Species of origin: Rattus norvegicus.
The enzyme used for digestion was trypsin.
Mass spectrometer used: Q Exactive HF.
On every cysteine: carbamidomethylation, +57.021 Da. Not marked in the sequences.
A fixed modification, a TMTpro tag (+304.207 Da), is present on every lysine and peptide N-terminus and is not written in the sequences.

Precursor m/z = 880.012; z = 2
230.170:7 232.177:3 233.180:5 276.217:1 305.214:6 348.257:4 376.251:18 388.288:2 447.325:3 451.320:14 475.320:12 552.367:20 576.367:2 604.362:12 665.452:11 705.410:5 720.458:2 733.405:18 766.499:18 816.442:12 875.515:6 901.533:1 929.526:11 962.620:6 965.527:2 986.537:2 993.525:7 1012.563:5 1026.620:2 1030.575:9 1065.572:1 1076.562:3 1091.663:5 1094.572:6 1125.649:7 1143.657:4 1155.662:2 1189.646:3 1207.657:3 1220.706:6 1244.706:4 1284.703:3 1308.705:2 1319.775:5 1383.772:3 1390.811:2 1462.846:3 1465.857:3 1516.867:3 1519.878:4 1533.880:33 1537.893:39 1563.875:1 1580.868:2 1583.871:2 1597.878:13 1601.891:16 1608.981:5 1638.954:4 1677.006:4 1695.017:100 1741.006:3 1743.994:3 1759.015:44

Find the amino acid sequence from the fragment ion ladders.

The neutral mass calculated from the precursor m/z 880.012 and charge 2+ is 1758.009 Da.

y-ion series, C-terminus onward, starting at 19.018 (water plus a proton):
y1 451.320: +432.302 = K(+304.21)
y2 552.367: +101.047 = T
y3 665.452: +113.085 = L/I
y4 766.499: +101.047 = T
y6 1026.620: +260.121 = maybe L/I + M(+15.99), or P + Y; order not shown
y7 1155.662: +129.042 = E
y8 1284.703: +129.041 = E
y9 1383.772: +99.069 = V
Last y ion to whole peptide (MH+): 375.24 = A with the terminal +304.21

b ladder, read from the N-terminal end, beginning with a proton (1.007):
b1 376.251: +375.244 = A with the terminal +304.21
b2 475.320: +99.069 = V
b3 604.362: +129.042 = E
b4 733.405: +129.043 = E
b6 993.525: +260.120 = maybe L/I + M(+15.99), or P + Y; order not shown
b7 1094.572: +101.047 = T
b8 1207.657: +113.085 = L/I
b9 1308.705: +101.048 = T
The whole peptide (MH+ - H2O) lies 432.30 above the last b ion, matching K(+304.21)

Combined: AVEE[260.120 Da]TLTK. These steps give only the mass of each gap. L is written for L/I.

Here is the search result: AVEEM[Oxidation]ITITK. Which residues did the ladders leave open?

260.120: M[Oxidation]I, 260.119 by calculation
Total: 1758.009 Da calculated, 1758.009 Da from the precursor.

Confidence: 99%
What each peak is:
305.214,tag ion
348.257,a1
376.251,b1
447.325,a2
451.320,y1
475.320,b2
552.367,y2
576.367,a3
604.362,b3
665.452,y3
705.410,a4
733.405,b4
766.499,y4
816.442,b5-CH4SO
929.526,b6-CH4SO
962.620,y6-CH4SO
965.527,a6
993.525,b6
1026.620,y6
1030.575,b7-CH4SO
1076.562,b7-H2O
1091.663,y7-CH4SO
1094.572,b7
1143.657,b8-CH4SO
1155.662,y7
1189.646,b8-H2O
1207.657,b8
1220.706,y8-CH4SO
1244.706,b9-CH4SO
1284.703,y8
1308.705,b9
1319.775,y9-CH4SO
1383.772,y9
1759.015,precursor